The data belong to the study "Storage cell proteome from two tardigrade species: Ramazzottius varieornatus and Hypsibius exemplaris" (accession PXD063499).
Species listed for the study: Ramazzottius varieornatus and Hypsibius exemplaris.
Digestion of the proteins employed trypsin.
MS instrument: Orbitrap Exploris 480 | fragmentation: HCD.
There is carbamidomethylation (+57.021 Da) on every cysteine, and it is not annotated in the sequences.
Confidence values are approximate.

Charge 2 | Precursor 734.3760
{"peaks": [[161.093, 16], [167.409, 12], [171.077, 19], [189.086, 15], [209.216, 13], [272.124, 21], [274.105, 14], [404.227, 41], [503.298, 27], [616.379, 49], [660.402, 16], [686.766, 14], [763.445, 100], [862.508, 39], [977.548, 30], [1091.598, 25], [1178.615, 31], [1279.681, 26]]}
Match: STTSNDVFIVSAAR
Chance of being right: 0.99
PTMs: none | Theoretical neutral mass: 1466.7365 Da | Precursor mass error: +0.6 ppm | Bonds covered: 9 of 13 | Source protein: Acetyl-CoA acetyltransferase B, mitochondrial (BV898_16784, A0A9X6NMK2) | Residues: 27-40 | Measured neutral mass: 1466.737 Da | Order not fixed by the main ion series: S1-T2, S11-R14
Peak assignments: y7 763.445 | y6 616.379 | y4 404.227 | y8 862.508 | y11 1178.615 | y9 977.548 | y5 503.298 | y12 1279.681 | y10 1091.598 | b3-H2O 272.124 | b2-H2O 171.077 | a2 161.093 | b2 189.086